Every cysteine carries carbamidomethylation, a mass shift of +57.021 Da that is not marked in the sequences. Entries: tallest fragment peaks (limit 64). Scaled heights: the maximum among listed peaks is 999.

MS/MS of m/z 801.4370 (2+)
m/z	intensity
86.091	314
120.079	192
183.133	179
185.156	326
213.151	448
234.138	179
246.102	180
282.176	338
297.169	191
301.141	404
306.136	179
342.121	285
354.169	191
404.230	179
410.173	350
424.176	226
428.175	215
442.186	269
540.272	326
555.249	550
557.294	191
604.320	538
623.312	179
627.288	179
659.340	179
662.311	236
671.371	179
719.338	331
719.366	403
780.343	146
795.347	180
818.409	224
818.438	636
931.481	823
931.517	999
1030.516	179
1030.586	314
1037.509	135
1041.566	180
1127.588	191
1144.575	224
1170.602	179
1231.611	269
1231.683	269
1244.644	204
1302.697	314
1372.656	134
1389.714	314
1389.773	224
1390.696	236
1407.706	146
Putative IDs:
1. VLSASNVLVDAEGTVK (prob. 0.90)
Mods: none
Elemental formula: C69H120N18O25
Explained intensity: 29%
Bond coverage: 8 of 15
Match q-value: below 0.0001
Species: Homo sapiens
Observed mass: 1600.859 Da
Order not fixed by the main ion series: V1-L2, S5-N6, A11-K16
Fragment annotation:
| m/z | ion |
|---|---|
| 604.32 | y(6) |
| 671.37 | b(7) |
| 719.37 | y(7) |
| 818.44 | y(8) |
| 931.52 | y(9) |
| 1030.59 | y(10) |
| 1127.59 | y(11)-NH3 |
| 1231.68 | y(12) |
| 1302.70 | y(13) |
| 1389.71 | y(14) |

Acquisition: Sample origin: Homo sapiens. Conditions of this sample: strain: induced pluripotent stem cell line 606A1, passage 46; material: cell lysate. Protease used: trypsin. Acquisition instrument: TripleTOF 5600.